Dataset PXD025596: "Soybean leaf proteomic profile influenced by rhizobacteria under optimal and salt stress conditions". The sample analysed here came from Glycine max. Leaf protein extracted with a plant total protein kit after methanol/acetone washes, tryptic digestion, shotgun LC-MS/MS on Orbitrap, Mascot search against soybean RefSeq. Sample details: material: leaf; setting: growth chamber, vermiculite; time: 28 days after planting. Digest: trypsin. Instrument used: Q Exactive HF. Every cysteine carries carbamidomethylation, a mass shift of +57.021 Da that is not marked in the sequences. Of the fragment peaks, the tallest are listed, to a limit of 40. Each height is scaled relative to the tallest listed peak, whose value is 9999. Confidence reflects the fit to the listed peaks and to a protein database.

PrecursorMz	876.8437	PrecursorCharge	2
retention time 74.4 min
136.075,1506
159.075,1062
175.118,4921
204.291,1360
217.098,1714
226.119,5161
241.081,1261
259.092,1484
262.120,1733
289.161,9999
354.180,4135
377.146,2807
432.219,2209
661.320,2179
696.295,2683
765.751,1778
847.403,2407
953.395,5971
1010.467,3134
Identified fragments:
y1 +R	175.118
y2 +N	289.161
y5 +YED	696.295
y7 +EQ	953.395
b2 +FN	262.120
b3 +D	377.146
imm Y	136.075
Candidate: FNDEFM[Oxidation]EQYEDNR
Confidence in the match: very high
Modifications: oxidation on M6
Calculated mass: 1751.6733 Da
Intensity explained: 52%
Residues the ladder does not order: F1-N2, E4-M6, E7-Q8, Y9-D11